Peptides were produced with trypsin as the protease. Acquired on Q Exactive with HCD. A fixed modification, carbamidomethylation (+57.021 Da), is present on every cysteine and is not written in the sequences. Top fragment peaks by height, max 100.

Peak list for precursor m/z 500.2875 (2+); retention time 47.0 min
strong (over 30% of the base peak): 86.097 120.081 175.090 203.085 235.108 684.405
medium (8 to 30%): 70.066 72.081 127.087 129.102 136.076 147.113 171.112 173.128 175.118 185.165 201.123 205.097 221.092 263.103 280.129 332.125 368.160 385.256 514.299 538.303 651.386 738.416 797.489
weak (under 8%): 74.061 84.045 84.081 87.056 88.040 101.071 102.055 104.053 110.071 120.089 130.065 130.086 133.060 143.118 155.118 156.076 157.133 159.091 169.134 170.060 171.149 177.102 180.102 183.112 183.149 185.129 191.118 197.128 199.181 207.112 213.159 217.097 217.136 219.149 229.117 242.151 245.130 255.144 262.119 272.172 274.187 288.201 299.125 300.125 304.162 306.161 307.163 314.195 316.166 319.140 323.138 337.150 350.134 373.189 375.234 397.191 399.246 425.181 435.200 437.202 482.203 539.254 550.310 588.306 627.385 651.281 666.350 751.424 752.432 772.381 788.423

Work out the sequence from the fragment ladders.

A precursor at m/z 500.2875 with charge 2+ means a neutral mass of 998.560 Da.

y series, C-terminal end first, starting from the mass of water plus a proton (19.018):
y1 175.118: +156.100 = R
y2 272.172: +97.054 = P
y3 385.256: +113.084 = L/I
y4 514.299: +129.043 = E
y5 627.385: +113.086 = L/I
y6 684.405: +57.020 = G
y7 797.489: +113.084 = L/I
From: last y ion; to: whole peptide (MH+); difference: 202.08 = a gap that could be A + M, or D + S, or T + T

The b-ion series, read from the N-terminus, with a start of 1.007 (one proton):
b2 203.085: +202.078 = a gap that could be A + M, or D + S, or T + T
b3 316.166: +113.081 = L/I
b4 373.189: +57.023 = G

From these steps alone: [202.078]LGLELPR. I and L are not distinguished.

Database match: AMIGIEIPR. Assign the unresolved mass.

AM weighs 202.078, for the gap of 202.078.
Peptide mass: 998.558 Da (calculated).

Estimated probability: 0.99
Ion assignments:
| m/z | ion |
|---|---|
| 70.066 | P immonium |
| 84.045 | E-H2O immonium |
| 86.097 | L/I immonium |
| 102.055 | E immonium |
| 104.053 | M immonium |
| 175.090 | a2 |
| 175.118 | y1 |
| 203.085 | b2 |
| 255.144 | y2-NH3 |
| 272.172 | y2 |
| 314.195 | y5(2+) |
| 316.166 | b3 |
| 373.189 | b4 |
| 385.256 | y3 |
| 399.246 | y7(2+) |
| 514.299 | y4 |
| 627.385 | y5 |
| 684.405 | y6 |
| 797.489 | y7 |